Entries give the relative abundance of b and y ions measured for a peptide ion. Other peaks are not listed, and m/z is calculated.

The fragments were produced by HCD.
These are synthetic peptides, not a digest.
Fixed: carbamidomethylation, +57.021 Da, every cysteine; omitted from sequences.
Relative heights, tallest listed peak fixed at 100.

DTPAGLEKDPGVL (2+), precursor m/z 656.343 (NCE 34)
132.102   62.1 y_1
217.082   33.3 b_2
231.170   30.3 y_2
314.135   9.1 b_3
385.172   13.6 b_4
385.245   90.9 y_4
442.193   15.1 b_5
500.271   18.2 y_5
541.262   12.1 b_11++
548.306   100.0 y_11++
555.277   9.1 b_6
590.796   7.6 b_12++
628.366   33.3 y_6
684.320   7.6 b_7
757.409   47.0 y_7
812.415   7.6 b_8
870.493   15.1 y_8
927.515   66.7 y_9
998.552   40.9 y_10
1081.516   50.0 b_11
1095.604   18.2 y_11
1180.584   6.1 b_12

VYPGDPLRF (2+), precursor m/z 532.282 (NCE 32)
166.086   1.0 y_1
263.139   8.0 b_2
322.187   1.0 y_2
401.216   100.0 y_7++
482.748   3.0 y_8++
532.324   83.0 y_4
647.351   11.0 y_5
704.373   39.0 y_6
801.425   80.0 y_7

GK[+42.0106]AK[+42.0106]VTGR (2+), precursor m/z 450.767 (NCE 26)
175.119   2.0 y_1
228.134   38.0 b_2
232.140   7.0 y_2
299.171   13.0 b_3
333.188   18.0 y_3
337.203   3.0 y_6++
422.256   9.0 y_7++
432.257   22.0 y_4
469.277   6.0 b_4
568.345   3.0 b_5
602.362   30.0 y_5
673.399   100.0 y_6

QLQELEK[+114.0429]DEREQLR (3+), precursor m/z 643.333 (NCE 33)
175.119   11.0 y_1
242.150   12.0 b_2
351.206   5.0 y_5++
415.728   50.0 y_6++
473.241   9.0 y_7++
545.304   3.0 y_4
594.310   32.0 y_8++
658.831   47.0 y_9++
701.405   4.0 y_5
715.373   64.0 y_10++
779.895   79.0 y_11++
830.448   6.0 y_6
843.924   100.0 y_12++
900.466   19.0 y_13++

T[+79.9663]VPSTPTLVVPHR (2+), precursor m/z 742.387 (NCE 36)
175.119   11.0 y_1
409.231   31.0 y_3
411.253   5.0 y_7++
459.780   12.0 y_8++
508.299   19.0 y_4
510.303   6.0 y_9++
602.346   8.0 y_11++
607.367   20.0 y_5
720.452   12.0 y_6
821.499   11.0 y_7
918.552   100.0 y_8
1019.600   11.0 y_9
1106.632   26.0 y_10
1203.684   39.0 y_11
1302.753   2.0 y_12

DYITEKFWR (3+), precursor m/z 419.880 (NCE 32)
175.119   55.0 y_1
279.098   20.0 b_2
318.684   25.0 y_4++
361.198   42.0 y_2
383.206   10.0 y_5++
433.730   92.0 y_6++
490.272   32.0 y_7++
508.267   94.0 y_3
571.803   2.0 y_8++
636.362   100.0 y_4
765.404   68.0 y_5
866.452   60.0 y_6

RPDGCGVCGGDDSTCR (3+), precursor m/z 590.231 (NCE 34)
175.119   25.0 y_1
254.161   5.0 b_2
335.150   5.0 y_2
369.188   16.0 b_3
371.669   5.0 b_7++
426.210   4.0 b_4
436.197   14.0 y_3
514.182   6.0 y_9++
523.229   57.0 y_4
586.240   20.0 b_5
638.256   44.0 y_5
643.262   100.0 b_6
742.330   71.0 b_7
753.283   17.0 y_6
810.305   31.0 y_7
867.326   90.0 y_8
902.361   5.0 b_8
1027.357   58.0 y_9

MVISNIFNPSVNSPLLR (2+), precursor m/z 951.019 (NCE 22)
175.119   6.2 y_1
231.116   7.4 b_2
344.200   3.7 b_3
431.232   1.2 b_4
498.340   16.1 y_4
545.275   11.1 b_5
585.372   9.9 y_5
658.359   30.9 b_6
699.415   22.2 y_6
779.423   11.1 y_14++
798.483   2.5 y_7
805.428   13.6 b_7
835.965   16.1 y_15++
885.515   4.9 y_8
919.471   30.9 b_8
982.568   100.0 y_9
1096.611   35.8 y_10
1103.555   2.5 b_10
1202.624   6.2 b_11
1243.679   53.1 y_11
1316.667   4.9 b_12
1356.763   7.4 y_12
1403.699   2.5 b_13
1557.838   4.9 y_14

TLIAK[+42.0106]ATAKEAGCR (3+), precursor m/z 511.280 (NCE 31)
175.119   2.0 y_1
215.139   27.0 b_2
328.223   2.0 b_3
392.171   3.0 y_3
446.719   3.0 y_8++
463.208   8.0 y_4
482.237   8.0 y_9++
567.290   32.0 y_10++
592.251   9.0 y_5
602.809   74.0 y_11++
659.351   100.0 y_12++
715.893   4.0 y_13++
720.346   7.0 y_6
791.383   9.0 y_7
892.431   17.0 y_8
963.468   19.0 y_9
1133.573   3.0 y_10

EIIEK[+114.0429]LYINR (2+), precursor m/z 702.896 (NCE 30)
175.119   16.0 y_1
243.134   80.0 b_2
289.162   45.0 y_2
356.218   17.0 b_3
402.246   49.0 y_3
460.769   22.0 y_6++
485.261   29.0 b_4
525.291   20.0 y_7++
565.309   100.0 y_4
581.833   56.0 y_8++
638.375   3.0 y_9++
678.393   97.0 y_5
727.398   6.0 b_5
840.483   5.0 b_6
920.531   62.0 y_6
1003.546   4.0 b_7
1049.574   87.0 y_7
1116.630   3.0 b_8
1162.658   52.0 y_8

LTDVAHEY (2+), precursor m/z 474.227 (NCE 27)
182.081   7.0 y_1
215.139   60.0 b_2
311.124   2.0 y_2
330.166   12.0 b_3
383.690   2.0 b_7++
417.685   6.0 y_7++
429.234   2.0 b_4
448.183   37.0 y_3
519.220   32.0 y_4
618.288   23.0 y_5
637.330   2.0 b_6
733.315   100.0 y_6
766.373   2.0 b_7
834.363   66.0 y_7